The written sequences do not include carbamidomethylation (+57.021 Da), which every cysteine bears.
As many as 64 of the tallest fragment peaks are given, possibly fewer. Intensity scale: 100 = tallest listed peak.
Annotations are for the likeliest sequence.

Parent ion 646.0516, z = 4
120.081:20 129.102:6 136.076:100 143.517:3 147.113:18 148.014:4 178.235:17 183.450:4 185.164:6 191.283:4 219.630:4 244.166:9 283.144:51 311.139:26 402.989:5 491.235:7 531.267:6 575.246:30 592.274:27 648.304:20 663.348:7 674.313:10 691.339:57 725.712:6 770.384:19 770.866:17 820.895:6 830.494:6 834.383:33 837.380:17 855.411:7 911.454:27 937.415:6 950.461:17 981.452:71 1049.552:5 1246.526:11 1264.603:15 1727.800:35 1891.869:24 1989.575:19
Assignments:
- 147.113: y1
- 911.454: y7
- 1264.603: y10
- 820.895: y13 2+
- 1727.800: y14
- 592.274: b5
- 691.339: b6
- 129.102: y1-H2O
- 937.415: y15-NH3 2+
- 575.246: b5-NH3
- 674.313: b6-NH3
- 837.380: b7-NH3
- 663.348: a6
- 120.081: imm(F)
- 136.076: imm(Y)
Putative peptide: KGEYNVYSTFQSHEPEFDYLK [90%]
Modifications: none | Monoisotopic mass: 2580.1809 Da | Mass error: -1.4 ppm | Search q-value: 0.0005

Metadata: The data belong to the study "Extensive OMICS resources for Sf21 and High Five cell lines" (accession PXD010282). Species listed for the study: Spodoptera frugiperda and Trichoplusia ni. The sample: strain: High Five; material: cells; extract: tryptic peptides, high pH reversed-phase prefractionated; method: MaxQuant Andromeda peak list, HCD FTMS. Enzyme used for proteolysis: trypsin. Where isotope peaks gave a fragment's charge, it was converted to its singly charged m/z.